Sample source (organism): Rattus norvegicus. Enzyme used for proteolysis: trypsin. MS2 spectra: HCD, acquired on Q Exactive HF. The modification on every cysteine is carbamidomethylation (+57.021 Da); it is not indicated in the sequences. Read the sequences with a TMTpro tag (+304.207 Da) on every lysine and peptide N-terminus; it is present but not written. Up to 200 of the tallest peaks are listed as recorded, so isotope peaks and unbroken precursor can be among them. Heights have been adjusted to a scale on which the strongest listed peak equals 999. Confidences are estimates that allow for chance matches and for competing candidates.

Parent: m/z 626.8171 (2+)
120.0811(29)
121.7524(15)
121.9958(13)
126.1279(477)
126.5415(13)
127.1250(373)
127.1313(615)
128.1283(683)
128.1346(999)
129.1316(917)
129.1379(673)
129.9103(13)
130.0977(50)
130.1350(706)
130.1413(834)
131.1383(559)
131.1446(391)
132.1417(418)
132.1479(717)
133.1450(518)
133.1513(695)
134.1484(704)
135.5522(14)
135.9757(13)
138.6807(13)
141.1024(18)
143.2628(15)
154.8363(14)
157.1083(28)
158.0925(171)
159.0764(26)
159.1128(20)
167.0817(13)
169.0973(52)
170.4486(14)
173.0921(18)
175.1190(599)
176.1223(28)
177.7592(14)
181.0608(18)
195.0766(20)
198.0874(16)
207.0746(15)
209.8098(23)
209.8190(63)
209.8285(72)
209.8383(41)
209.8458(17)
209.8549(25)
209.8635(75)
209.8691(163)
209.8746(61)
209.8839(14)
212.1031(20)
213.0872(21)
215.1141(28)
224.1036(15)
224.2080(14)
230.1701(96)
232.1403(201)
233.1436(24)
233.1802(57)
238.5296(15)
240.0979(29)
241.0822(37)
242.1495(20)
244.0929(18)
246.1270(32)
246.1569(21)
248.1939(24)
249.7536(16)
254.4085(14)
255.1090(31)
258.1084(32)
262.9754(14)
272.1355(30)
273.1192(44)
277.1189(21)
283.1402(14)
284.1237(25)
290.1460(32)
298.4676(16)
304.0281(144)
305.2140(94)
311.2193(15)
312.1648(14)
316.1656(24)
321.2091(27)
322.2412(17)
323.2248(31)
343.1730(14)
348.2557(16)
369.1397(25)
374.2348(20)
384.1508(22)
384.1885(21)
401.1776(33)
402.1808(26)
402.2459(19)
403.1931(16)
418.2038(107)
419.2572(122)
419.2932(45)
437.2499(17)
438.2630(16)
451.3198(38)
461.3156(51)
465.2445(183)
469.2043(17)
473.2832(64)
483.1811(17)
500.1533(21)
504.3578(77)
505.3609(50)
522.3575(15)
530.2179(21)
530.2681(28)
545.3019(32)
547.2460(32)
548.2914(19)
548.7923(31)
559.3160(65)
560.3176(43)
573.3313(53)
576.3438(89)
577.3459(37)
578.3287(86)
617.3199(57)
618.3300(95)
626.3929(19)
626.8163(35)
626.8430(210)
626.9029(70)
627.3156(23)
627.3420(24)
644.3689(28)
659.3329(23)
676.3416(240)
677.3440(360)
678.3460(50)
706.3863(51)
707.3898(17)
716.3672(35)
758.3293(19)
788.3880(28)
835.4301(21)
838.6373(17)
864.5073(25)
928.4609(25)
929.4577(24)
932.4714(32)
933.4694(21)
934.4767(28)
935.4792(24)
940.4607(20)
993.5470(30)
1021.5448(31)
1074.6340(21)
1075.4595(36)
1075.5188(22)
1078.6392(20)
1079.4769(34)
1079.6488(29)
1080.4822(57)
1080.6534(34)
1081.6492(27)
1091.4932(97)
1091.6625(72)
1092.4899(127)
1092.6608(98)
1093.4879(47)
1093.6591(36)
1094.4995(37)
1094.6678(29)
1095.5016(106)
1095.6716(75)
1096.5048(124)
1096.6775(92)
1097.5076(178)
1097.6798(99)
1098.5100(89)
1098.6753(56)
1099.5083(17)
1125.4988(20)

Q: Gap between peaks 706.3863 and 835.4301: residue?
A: They sit 129.0438 apart, and that matches glutamate (E) (residue mass 129.0426).

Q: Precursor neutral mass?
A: Evaluating 2 × (m/z − 1.00728) gives 1251.620 Da.

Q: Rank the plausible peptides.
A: CIQEQDR 0.99

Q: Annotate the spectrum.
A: {"175.1190": "y1", "290.1460": "y2", "418.2038": "y3", "547.2460": "y4", "788.3880": "y6", "465.2445": "b1", "578.3287": "b2", "706.3863": "b3", "835.4301": "b4", "157.1083": "y1-H2O", "158.0925": "y1-NH3", "272.1355": "y2-H2O", "273.1192": "y2-NH3", "401.1776": "y3-NH3", "530.2179": "y4-NH3", "437.2499": "a1", "626.8163": "precursor(2+)", "305.2140": "intact tag", "126.1279": "reporter ion", "127.1250": "reporter ion", "127.1313": "reporter ion", "128.1283": "reporter ion", "128.1346": "reporter ion", "129.1316": "reporter ion", "129.1379": "reporter ion", "130.1350": "reporter ion", "130.1413": "reporter ion", "131.1383": "reporter ion", "131.1446": "reporter ion", "132.1417": "reporter ion", "132.1479": "reporter ion", "133.1450": "reporter ion", "133.1513": "reporter ion", "134.1484": "reporter ion", "176.1223": "y1 iso1", "627.3156": "precursor(2+) iso1", "707.3898": "b3 iso1"}

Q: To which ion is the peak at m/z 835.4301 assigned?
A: Assignment for m/z 835.4301: b4, i.e. the first 4 residues (CIQE), charge 1+.